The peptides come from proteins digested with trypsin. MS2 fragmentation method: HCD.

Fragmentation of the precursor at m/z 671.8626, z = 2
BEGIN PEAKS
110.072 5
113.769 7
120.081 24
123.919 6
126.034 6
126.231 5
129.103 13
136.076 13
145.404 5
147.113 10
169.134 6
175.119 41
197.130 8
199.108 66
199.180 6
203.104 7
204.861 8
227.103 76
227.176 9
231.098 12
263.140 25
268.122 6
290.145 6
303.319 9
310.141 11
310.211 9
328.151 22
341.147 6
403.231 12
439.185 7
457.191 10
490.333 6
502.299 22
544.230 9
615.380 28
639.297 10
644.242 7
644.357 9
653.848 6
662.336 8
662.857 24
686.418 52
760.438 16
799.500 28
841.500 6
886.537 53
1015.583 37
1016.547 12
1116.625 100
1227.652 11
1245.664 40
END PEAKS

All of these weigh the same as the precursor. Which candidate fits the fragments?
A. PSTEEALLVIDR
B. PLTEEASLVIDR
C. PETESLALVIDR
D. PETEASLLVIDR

PETESLALVIDR, labeled C.

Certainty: very strong, 99%
Fragment assignments:
* 175.119 = y1
* 290.145 = y2
* 403.231 = y3
* 502.299 = y4
* 615.380 = y5
* 686.418 = y6
* 799.500 = y7
* 886.537 = y8
* 1015.583 = y9
* 1116.625 = y10
* 1245.664 = y11
* 227.103 = b2
* 328.151 = b3
* 457.191 = b4
* 544.230 = b5
* 1227.652 = y11-H2O
* 310.141 = b3-H2O
* 439.185 = b4-H2O
* 639.297 = b6-H2O
* 199.108 = a2
* 662.857 = prec-H2O++
* 203.104 = internal-ET-CO
* 231.098 = internal-ET